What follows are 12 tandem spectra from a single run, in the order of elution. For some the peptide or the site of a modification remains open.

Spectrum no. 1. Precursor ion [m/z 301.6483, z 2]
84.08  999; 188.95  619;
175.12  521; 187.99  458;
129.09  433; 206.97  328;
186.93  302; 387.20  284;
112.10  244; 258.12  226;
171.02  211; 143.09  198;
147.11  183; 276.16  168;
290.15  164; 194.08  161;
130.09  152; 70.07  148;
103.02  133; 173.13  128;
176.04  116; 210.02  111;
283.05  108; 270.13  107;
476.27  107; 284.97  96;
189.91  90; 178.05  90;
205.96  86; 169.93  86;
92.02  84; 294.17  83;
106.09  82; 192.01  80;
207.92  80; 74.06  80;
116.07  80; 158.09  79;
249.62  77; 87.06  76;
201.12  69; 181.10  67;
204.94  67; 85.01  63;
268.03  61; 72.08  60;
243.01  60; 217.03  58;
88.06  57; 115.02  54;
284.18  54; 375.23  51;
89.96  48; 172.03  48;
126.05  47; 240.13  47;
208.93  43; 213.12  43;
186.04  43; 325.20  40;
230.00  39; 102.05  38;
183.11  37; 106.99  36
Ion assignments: nothing assigned
Top hit: none found
Measured neutral mass: 601.282 Da

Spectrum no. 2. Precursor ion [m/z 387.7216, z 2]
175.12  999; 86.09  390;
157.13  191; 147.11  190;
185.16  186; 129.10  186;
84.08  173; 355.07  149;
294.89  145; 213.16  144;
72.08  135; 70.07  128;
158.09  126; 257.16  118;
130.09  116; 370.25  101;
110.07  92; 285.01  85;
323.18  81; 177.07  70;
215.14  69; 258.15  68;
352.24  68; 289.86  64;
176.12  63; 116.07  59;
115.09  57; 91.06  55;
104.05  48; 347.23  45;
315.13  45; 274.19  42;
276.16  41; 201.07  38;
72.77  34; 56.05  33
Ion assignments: nothing assigned
Top hit: unknown
Measured neutral mass: 773.429 Da

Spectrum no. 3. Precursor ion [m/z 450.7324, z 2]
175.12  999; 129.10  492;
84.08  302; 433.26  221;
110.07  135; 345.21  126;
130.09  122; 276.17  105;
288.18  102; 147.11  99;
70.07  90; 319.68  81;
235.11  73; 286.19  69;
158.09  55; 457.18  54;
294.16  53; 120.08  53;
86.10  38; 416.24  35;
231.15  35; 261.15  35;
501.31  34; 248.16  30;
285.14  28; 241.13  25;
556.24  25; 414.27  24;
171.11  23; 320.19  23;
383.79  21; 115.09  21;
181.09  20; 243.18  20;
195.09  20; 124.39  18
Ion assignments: nothing assigned
Top hit: no confident match
Measured neutral mass: 899.450 Da

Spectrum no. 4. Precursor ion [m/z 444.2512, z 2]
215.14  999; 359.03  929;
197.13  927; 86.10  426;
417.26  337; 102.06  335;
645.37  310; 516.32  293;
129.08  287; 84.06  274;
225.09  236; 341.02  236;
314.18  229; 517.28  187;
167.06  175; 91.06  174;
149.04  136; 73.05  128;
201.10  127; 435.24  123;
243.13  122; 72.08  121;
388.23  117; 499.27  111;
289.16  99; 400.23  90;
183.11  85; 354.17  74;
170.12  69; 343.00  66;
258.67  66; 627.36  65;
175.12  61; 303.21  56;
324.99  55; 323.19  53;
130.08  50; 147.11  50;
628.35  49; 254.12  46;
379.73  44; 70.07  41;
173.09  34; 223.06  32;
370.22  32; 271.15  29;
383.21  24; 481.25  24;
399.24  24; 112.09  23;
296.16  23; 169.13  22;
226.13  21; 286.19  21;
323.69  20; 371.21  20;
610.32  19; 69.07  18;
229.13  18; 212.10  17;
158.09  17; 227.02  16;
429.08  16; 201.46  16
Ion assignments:
- 175.12: y1+ +R
- 289.16: y3+ +GG
- 517.28: y5+ +ID
- 645.37: y6+ +K
- 323.19: y6++
- 243.13: b2+ +LE
- 158.09: y1-NH3+
- 271.15: y3-H2O+
- 499.27: y5-H2O+
- 627.36: y6-H2O+
- 628.35: y6-NH3+
- 314.18: y6-H2O++
- 215.14: a2+
- 435.24: prec-H2O++
- 86.10: L/I immonium
- 102.06: E immonium
- 112.09: R-NH3 immonium
Top hit: LEKIDGGR
Probability: 0.30
Alternative assignments: anything else [0.70]
Measured neutral mass: 886.488 Da

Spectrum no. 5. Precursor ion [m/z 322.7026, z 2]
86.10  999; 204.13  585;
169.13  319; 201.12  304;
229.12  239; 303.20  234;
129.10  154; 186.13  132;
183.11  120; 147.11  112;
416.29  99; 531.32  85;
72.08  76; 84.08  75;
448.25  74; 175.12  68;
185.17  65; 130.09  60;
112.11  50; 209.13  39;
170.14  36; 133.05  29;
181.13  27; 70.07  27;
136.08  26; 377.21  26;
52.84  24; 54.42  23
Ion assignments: nothing assigned
Top hit: unknown
Measured neutral mass: 643.391 Da

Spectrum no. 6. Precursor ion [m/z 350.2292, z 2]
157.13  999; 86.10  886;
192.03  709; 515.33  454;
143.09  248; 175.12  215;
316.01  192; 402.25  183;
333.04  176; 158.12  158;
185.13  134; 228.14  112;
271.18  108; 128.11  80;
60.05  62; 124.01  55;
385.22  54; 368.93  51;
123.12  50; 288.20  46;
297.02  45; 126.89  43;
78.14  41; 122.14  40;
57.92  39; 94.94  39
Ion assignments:
- 175.12: y1+ +R
- 402.25: y4+ +GIG
- 515.33: y5+ +L
- 185.13: b2+ +AI
- 385.22: y4-NH3+
- 157.13: a2+
- 228.14: internal GIG
- 86.10: L/I immonium
Top hit: AILGIGR
Probability: 0.55
Alternative assignments: anything else [0.45]
Measured neutral mass: 698.444 Da

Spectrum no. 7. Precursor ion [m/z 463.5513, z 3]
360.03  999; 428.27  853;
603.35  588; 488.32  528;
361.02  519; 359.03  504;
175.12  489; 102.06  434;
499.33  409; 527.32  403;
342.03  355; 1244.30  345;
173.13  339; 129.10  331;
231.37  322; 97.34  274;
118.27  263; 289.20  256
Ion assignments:
- 175.12: y1+ +R
Top hit: TTGSSPYNDKYR
Probability: 0.35
Alternative assignments: anything else [0.65]
Measured neutral mass: 1387.632 Da

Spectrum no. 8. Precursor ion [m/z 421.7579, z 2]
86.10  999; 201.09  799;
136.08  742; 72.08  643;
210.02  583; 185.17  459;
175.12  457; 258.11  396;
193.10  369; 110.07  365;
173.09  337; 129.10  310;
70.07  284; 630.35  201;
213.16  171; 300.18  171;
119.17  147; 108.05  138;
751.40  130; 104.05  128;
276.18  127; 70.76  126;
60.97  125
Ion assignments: nothing assigned
Top hit: none found
Measured neutral mass: 841.501 Da

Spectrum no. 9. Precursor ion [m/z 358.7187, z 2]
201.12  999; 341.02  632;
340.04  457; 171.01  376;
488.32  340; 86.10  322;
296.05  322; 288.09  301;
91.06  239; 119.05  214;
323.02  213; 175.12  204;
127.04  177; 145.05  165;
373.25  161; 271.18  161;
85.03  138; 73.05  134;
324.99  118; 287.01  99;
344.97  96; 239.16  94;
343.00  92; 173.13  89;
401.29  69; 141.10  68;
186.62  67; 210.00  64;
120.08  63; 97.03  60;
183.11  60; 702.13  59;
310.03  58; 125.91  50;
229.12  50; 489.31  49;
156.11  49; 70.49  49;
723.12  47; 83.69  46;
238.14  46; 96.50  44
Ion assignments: nothing assigned
Top hit: no peptide assigned
Measured neutral mass: 715.423 Da

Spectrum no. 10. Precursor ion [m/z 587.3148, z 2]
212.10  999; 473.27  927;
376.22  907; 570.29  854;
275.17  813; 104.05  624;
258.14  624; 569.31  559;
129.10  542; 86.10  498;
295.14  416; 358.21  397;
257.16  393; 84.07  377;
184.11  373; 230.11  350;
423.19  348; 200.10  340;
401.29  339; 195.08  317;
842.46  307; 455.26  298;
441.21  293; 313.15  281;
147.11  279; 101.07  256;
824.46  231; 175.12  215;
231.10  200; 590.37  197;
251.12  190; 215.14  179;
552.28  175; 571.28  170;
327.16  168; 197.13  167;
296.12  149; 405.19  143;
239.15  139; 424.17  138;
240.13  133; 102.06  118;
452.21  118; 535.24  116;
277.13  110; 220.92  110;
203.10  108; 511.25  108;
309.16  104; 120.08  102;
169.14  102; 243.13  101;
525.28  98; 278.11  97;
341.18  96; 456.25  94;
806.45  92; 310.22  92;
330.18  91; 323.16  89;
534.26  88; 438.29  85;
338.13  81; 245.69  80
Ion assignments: nothing assigned
Top hit: unknown
Measured neutral mass: 1172.615 Da

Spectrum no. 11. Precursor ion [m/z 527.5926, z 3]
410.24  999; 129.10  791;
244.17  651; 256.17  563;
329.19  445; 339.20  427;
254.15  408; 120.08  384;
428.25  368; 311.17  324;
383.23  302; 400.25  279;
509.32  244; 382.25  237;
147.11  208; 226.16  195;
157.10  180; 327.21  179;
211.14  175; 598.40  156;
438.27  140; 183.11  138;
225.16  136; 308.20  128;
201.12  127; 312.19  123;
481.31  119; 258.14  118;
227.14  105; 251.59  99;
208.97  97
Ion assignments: nothing assigned
Top hit: not identified
Measured neutral mass: 1579.756 Da

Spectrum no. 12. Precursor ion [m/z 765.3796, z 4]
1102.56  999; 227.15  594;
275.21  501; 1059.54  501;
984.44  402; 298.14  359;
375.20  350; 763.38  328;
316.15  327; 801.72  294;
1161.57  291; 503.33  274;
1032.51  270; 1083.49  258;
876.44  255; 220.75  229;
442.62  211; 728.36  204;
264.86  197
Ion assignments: nothing assigned
Top hit: not identified
Measured neutral mass: 3057.489 Da

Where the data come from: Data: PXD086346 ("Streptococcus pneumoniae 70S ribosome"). Sample from Streptococcus pneumoniae TIGR4. The study checks for ribosomal protein bL27 and its N-terminal processing in purified 70S ribosomes of Streptococcus pneumoniae. Ribosomes from wild-type TIGR4 are compared with those from a TIGR4 mutant lacking the Prp protease, one run each. The sample: strain: TIGR4; material: purified 70S ribosome; extract: in-gel trypsin digest, three gel slices. enzyme=trypsin. MS used: Q Exactive HF.